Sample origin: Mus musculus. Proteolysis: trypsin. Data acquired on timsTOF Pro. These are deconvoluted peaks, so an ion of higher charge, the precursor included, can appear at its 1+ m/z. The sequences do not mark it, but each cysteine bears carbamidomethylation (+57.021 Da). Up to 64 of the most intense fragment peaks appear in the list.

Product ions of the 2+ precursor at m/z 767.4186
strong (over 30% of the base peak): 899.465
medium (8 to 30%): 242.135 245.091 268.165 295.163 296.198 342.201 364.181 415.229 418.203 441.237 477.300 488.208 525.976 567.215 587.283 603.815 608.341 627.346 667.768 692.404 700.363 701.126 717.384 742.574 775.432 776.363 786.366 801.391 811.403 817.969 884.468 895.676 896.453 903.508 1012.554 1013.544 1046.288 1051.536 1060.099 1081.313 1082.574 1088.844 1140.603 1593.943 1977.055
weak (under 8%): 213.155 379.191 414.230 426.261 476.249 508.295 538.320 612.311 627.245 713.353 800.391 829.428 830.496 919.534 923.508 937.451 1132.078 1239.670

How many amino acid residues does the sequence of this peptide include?
13 residues long.

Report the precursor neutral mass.
It is 1532.823 Da, since (m/z − 1.00728) × 2 gives that value.

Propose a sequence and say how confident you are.
VLMDQLQALQVLY
Assignment confidence: almost certain, 99%

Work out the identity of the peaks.
899.465,b8
1140.603,b10
295.163,y2
587.283,b5
700.363,b6
1012.554,b9
811.403,b7-NH3
213.155,b2
1239.670,b11

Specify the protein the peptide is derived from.
Coiled-coil domain-containing protein 136 (Ccdc136, Q3TVA9), residues 676 to 688.